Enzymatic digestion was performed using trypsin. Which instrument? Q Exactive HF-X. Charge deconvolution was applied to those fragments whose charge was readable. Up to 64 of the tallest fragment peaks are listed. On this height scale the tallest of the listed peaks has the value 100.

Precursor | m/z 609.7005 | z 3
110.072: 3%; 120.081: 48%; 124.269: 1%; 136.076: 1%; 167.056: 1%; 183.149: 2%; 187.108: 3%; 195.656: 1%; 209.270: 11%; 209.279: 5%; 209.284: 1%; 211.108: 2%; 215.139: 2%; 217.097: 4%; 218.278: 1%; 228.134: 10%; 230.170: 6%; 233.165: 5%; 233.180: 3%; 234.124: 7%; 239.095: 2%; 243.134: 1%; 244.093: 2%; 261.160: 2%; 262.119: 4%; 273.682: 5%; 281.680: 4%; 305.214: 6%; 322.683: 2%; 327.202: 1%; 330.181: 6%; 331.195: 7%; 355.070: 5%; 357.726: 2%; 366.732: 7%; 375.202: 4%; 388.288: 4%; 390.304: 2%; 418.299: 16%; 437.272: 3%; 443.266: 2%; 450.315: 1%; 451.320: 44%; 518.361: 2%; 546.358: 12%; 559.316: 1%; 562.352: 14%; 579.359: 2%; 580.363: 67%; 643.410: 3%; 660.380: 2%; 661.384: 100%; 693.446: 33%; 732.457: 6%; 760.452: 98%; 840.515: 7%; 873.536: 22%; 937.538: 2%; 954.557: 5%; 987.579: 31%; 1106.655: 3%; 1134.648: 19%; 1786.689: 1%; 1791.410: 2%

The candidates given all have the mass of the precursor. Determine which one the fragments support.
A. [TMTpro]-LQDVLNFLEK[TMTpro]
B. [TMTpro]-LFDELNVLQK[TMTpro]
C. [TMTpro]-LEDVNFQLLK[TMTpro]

Select A ([TMTpro]-LQDVLNFLEK[TMTpro]).

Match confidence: secure, 99%
Peak identities: 120.081 F immonium, 215.139 internal-LE-CO, 228.134 internal-LN, 233.165 internal-FL-CO, 234.124 internal-NF-CO, 243.134 internal-LE, 244.093 internal-QD, 261.160 internal-FL, 262.119 internal-NF, 281.680 y2-H2O²⁺, 305.214 cleaved tag, 327.202 internal-VLN, 375.202 internal-LNF, 390.304 a1, 418.299 b1, 451.320 y1, 518.361 a2, 546.358 b2, 562.352 y2-H2O, 580.363 y2, 661.384 b3, 693.446 y3, 732.457 a4, 760.452 b4, 840.515 y4, 873.536 b5, 937.538 y5-NH3, 954.557 y5, 987.579 b6, 1106.655 a7, 1134.648 b7